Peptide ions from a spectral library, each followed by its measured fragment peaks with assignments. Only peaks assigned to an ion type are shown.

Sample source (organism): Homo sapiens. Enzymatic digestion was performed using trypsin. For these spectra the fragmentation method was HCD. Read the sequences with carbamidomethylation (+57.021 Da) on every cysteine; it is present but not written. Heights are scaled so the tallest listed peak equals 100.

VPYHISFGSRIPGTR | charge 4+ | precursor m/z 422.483
110.072		30 = Imm-H
120.081		13 = Imm-F
136.076		5 = Imm-Y
169.134		3 = a2
175.119		8 = y1
197.129		2 = b2
207.113		5 = y4-NH3^2
223.156		13 = int. HI-CO
233.129		34 = int. PY-CO
251.151		7 = int. HI
261.124		9 = int. PY
301.130		19 = int. YH
397.716		18 = y14^4
397.967		15 = y14^4 M+1
413.216		3 = y4-NH3
414.214		4 = int. YHI
430.242		14 = y4
443.247		79 = y12^3
469.256		2 = a4
487.268		3 = y9-NH3^2
495.779		33 = y9^2
497.251		5 = b4
497.602		29 = y13^3
511.267		5 = int. PYHI
529.953		52 = y14^3
530.287		57 = y10-H2O^2
539.295		100 = y10^2
543.326		4 = y5
586.831		5 = y11-H2O^2
595.837		98 = y11^2
598.302		3 = int. PYHIS
655.363		3 = y12-H2O^2
655.857		7 = y12-NH3^2
664.366		99 = y12^2
745.898		37 = y13^2
826.454		5 = y8-NH3
1060.558		6 = y10-NH3
Assignment confidence: 0.99